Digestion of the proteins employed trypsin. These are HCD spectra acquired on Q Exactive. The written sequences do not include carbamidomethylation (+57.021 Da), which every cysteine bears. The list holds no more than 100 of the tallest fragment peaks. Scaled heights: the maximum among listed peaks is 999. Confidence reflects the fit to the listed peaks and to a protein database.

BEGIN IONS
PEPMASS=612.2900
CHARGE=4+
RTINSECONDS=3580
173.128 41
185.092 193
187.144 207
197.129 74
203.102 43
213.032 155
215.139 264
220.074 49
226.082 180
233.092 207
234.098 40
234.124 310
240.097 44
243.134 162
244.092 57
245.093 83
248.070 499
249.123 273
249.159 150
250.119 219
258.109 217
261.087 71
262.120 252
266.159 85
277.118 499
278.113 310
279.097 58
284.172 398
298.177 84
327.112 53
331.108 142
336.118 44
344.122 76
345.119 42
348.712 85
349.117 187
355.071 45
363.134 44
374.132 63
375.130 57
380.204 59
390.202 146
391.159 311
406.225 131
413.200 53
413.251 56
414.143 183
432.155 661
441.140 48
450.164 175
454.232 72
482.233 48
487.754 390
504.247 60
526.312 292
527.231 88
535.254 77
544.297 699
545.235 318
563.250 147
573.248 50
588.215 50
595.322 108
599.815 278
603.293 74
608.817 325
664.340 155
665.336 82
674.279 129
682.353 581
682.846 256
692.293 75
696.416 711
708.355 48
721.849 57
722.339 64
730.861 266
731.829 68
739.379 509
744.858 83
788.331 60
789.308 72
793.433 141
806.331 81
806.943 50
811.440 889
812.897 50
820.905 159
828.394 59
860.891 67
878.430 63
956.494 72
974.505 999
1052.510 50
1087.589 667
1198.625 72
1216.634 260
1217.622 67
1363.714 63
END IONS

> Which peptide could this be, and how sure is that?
{"SCTTLENYNFELYDGLK(+114.04)HK": "99%"}

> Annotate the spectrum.
mz,ion
284.172,y2
526.312,y3
696.416,y5
348.712,y5^2+
811.440,y6
406.225,y6^2+
974.505,y7
487.754,y7^2+
1087.589,y8
544.297,y8^2+
1216.634,y9
608.817,y9^2+
1363.714,y10
682.353,y10^2+
739.379,y11^2+
820.905,y12^2+
248.070,b2
349.117,b3
450.164,b4
563.250,b5
692.293,b6
806.331,b7
266.159,y2-18
793.433,y6-18
956.494,y7-18
1198.625,y9-18
599.815,y9-18^2+
730.861,y11-17^2+
331.108,b3-18
432.155,b4-18
545.235,b5-18
674.279,b6-18
788.331,b7-18
789.308,b7-17
220.074,a2
535.254,a5
185.092,internal TT-18
187.144,internal TL-28
197.129,internal TL-18
203.102,internal TT
215.139,internal TL
226.082,internal EN-18
234.124,internal NF-28
243.134,internal LE
244.092,internal EN
249.123,internal FE-28
250.119,internal NY-28
262.120,internal NF
277.118,internal FE
278.113,internal NY
279.097,internal YD
336.118,internal YDG
363.134,internal CTT
380.204,internal K(+114.04)H
390.202,internal FEL
391.159,internal NFE
413.251,internal GLK(+114.04)
504.247,internal NFEL